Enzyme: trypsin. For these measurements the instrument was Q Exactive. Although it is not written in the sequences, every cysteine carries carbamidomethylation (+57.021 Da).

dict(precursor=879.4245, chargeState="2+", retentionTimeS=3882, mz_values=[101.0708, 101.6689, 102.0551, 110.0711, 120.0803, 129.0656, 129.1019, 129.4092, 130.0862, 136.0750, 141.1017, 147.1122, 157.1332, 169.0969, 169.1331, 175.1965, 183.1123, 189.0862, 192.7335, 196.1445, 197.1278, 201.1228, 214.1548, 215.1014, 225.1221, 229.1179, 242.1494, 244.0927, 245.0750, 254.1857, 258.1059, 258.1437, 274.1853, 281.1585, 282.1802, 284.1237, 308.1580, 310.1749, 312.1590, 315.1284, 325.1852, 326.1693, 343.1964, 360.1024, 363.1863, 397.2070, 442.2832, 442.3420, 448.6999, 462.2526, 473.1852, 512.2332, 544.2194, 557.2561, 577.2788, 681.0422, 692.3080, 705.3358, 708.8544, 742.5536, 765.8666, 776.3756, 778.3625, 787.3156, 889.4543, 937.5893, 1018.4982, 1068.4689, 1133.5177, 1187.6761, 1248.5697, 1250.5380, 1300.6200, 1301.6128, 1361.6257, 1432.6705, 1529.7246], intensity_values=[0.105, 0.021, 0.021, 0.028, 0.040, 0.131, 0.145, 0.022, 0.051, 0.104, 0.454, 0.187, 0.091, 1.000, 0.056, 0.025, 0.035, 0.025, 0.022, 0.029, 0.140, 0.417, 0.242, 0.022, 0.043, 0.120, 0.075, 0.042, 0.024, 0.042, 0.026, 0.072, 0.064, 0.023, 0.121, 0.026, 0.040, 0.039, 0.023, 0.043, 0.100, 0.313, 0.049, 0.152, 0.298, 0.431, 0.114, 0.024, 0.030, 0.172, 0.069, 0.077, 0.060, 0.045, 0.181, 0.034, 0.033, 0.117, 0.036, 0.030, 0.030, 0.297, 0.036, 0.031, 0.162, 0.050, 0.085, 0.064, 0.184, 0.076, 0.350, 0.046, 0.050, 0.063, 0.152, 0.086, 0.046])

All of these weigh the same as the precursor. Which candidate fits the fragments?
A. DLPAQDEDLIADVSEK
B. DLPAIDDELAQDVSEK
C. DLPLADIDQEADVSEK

The answer is DLPAIDDELAQDVSEK, option B.

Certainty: 99%
Matched peaks: 147.11 = y1 | 363.19 = y3 | 462.25 = y4 | 577.28 = y5 | 705.34 = y6 | 776.38 = y7 | 889.45 = y8 | 1018.50 = y9 | 1133.52 = y10 | 1361.63 = y12 | 1432.67 = y13 | 1529.72 = y14 | 229.12 = b2 | 326.17 = b3 | 397.21 = b4 | 129.10 = y1-18 | 130.09 = y1-17 | 258.14 = y2-18 | 308.16 = b3-18 | 201.12 = a2 | 141.10 = int(PA-28) | 169.10 = int(PA) | 215.10 = int(DV) | 244.09 = int(QD) | 245.08 = int(DE) | 282.18 = int(LPA) | 315.13 = int(AQD) | 360.10 = int(DDE) | 473.19 = int(IDDE) | 512.23 = int(PAIDD) | 101.07 = imm(Q) | 102.06 = imm(E)